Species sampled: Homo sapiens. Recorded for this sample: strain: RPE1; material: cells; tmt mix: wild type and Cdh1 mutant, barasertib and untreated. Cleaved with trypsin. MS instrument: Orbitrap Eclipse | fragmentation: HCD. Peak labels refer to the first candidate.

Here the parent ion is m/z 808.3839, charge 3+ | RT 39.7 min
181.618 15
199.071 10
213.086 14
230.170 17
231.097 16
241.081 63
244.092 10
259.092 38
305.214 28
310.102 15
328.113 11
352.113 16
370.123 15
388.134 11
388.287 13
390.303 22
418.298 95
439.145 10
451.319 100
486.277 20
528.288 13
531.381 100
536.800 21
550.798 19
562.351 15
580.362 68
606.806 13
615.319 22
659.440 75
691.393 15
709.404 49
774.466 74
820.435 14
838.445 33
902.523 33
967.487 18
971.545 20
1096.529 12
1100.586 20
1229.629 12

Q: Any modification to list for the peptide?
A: Yes. Modification(s): a TMTpro tag on the N-terminus, phosphorylation on S6 and a TMTpro tag on K14.

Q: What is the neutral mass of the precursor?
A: 2422.130 Da; that is (m/z − 1.00728) times 3.

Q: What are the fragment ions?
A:
451.32: y1
580.36: y2
709.40: y3
838.45: y4
967.49: y5
1096.53: y6
418.30: b1
531.38: b2
659.44: b3
774.47: b4
902.52: b5
562.35: y2-H2O
691.39: y3-H2O
820.44: y4-H2O
971.55: b6-H3PO4
1100.59: b7-H3PO4
1229.63: b8-H3PO4
390.30: a1
231.10: int EE-CO
241.08: int EE-H2O
244.09: int QD
259.09: int EE
370.12: int EEE-H2O
388.13: int EEE
305.21: whole tag

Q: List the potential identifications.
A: [+304.2071]-LIQDQS[+79.9663]EEEEEEEK[+304.2071] (prob. 99%)

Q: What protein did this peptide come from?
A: ATP-binding cassette sub-family F member 1 (ABCF1, Q8NE71), residues 135 to 148.